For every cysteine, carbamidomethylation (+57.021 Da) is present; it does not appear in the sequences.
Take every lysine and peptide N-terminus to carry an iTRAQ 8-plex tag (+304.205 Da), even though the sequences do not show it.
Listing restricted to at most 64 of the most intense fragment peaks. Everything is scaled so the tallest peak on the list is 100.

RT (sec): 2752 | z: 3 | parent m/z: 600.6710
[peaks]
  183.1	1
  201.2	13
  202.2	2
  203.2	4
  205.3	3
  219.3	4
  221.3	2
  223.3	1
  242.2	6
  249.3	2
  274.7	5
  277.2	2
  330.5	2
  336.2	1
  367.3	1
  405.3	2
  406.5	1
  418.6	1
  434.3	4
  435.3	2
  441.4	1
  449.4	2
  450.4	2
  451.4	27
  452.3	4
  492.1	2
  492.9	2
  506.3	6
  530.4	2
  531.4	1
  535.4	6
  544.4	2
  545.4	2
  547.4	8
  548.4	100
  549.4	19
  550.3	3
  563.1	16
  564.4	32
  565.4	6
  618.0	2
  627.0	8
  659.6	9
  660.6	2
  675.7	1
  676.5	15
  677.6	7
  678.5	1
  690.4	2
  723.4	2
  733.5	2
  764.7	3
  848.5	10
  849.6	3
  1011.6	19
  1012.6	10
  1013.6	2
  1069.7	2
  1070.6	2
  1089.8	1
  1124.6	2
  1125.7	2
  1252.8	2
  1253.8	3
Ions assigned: {"274.7": "y2^2+", "434.3": "b1", "435.3": "b1 isotope", "451.4": "y1", "452.3": "y1 isotope", "506.3": "b6^2+", "530.4": "y2-H2O", "535.4": "a2", "548.4": "y2", "549.4": "y2 isotope", "563.1": "y7^2+ or b7^2+", "627.0": "b8^2+", "676.5": "y3", "677.6": "y3 isotope", "848.5": "b5", "849.6": "b5 isotope", "1011.6": "b6", "1012.6": "b6 isotope"}
Putative IDs:
1. EELGDYLQPK [secure]
Theoretical neutral mass: 1798.9926 Da; Precursor mass error: -0.8 ppm; Share of listed intensity explained: 63%; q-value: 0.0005; Stretches of unproven order: E2-D5

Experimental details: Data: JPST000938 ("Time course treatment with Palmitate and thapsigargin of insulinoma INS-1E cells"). Sample: Rattus rattus. Recorded for this sample: material: INS-1E insulinoma cells; strain: INS-1E. Digestion of the proteins employed trypsin. These are CID spectra acquired on LTQ Orbitrap Velos. Fragment m/z values are accurate only to about 0.5.